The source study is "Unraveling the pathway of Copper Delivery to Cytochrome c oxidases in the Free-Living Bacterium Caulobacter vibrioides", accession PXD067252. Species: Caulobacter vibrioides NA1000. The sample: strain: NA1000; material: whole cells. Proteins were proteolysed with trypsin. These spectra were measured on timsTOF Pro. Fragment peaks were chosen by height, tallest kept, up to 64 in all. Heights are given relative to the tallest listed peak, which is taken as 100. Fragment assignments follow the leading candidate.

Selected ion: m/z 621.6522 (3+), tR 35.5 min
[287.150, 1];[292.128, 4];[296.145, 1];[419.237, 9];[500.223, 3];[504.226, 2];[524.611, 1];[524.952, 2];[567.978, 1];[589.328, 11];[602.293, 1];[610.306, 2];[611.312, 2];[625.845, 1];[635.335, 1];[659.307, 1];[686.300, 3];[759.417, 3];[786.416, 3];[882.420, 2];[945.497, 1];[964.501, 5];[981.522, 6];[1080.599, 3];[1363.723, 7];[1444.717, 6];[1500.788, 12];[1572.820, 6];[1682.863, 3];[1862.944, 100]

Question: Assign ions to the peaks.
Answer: {"419.237": "y3", "981.522": "y8", "1080.599": "y9", "589.328": "y10^2+", "1363.723": "y11", "1500.788": "y12", "786.416": "y13^2+", "524.611": "y13^3+", "292.128": "b2", "500.223": "b4", "686.300": "b5", "882.420": "b7", "1444.717": "b12", "964.501": "y8-17", "1682.863": "y14-17", "1862.944": "p"}

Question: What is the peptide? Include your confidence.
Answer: {"YQAHWPVPPRPDFRP": "99%"}